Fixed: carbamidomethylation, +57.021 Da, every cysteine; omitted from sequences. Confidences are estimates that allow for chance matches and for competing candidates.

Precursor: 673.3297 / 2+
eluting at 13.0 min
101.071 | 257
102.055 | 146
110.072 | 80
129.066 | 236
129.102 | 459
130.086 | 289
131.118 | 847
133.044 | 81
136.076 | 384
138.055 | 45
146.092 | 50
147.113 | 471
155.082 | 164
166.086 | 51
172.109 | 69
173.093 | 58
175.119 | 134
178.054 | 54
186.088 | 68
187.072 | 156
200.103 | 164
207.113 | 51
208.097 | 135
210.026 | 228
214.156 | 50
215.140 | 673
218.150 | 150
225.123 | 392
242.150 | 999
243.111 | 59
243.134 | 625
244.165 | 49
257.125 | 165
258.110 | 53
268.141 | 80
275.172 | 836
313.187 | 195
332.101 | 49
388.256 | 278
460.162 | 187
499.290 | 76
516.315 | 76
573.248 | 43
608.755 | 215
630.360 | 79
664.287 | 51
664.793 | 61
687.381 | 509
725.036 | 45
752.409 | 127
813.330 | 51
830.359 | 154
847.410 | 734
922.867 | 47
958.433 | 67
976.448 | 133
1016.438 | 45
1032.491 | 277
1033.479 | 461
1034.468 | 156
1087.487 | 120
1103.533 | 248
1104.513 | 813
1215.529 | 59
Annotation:
y1+ +K: 147.113
y2+ +A: 218.150
y3+ +G: 275.172
y4+ +I: 388.256
y5+ +Q: 516.315
y6+ +N: 630.360
y7+ +G: 687.381
y8+ +C: 847.410
y9+ +Q[+0.9840]: 976.448
y10+ +G: 1033.479
y11+ +A: 1104.513
b2+ +LQ: 242.150
b3+ +A: 313.187
y1-H2O+: 129.102
y1-NH3+: 130.086
y5-NH3+: 499.290
y11-NH3+: 1087.487
b2-NH3+: 225.123
a2+: 214.156
int(AG): 129.066
int(QA-CO): 172.109
int(GQ[+0.9840]): 187.072
int(QA): 200.103
int(NQ): 243.111
int(QAG): 257.125
int(AGQ[+0.9840]): 258.110
int(CGN): 332.101
int(CGNQ): 460.162
Imm-Q: 101.071
Imm-C(cam): 133.044
Peptide call: LQAGQ[+0.9840]CGNQIGAK (0.50); alternatively IQAGQ[+0.9840]CGNQIGAK (0.50)
These differ only by I and L, which have the same mass.

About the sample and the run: The analysed material came from Homo sapiens. The sample: run type: fraction series; material: post-mortem brain tissue; clinical group: dementia; fraction: ERLIC fraction 06. Note that fragmentation was by HCD.